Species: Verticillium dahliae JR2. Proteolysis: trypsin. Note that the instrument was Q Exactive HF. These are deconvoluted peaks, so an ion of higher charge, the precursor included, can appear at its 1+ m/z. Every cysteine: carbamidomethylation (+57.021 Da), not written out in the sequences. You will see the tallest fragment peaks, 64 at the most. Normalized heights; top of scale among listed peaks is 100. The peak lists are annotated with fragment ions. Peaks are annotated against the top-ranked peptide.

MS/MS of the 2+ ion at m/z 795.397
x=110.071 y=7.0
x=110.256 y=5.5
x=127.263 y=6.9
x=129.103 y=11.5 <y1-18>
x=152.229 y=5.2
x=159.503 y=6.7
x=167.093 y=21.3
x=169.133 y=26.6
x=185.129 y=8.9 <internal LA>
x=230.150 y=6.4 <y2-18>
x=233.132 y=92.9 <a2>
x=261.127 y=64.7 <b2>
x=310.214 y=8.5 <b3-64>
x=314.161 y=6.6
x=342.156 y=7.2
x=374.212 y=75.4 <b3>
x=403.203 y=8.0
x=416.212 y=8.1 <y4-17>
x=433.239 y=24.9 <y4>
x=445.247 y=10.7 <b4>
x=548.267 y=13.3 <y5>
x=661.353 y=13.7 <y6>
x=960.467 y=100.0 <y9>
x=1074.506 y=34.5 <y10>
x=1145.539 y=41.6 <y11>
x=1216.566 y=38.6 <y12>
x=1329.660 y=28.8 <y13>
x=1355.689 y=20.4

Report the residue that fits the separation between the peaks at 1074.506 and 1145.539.
The two peaks differ by 71.033; this matches alanine (A), residue mass 71.037.

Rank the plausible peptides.
M[Oxidation]ILAANPSDIDQGTK, 99%

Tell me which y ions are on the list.
y4, y5, y6, y9, y10, y11, y12 and y13.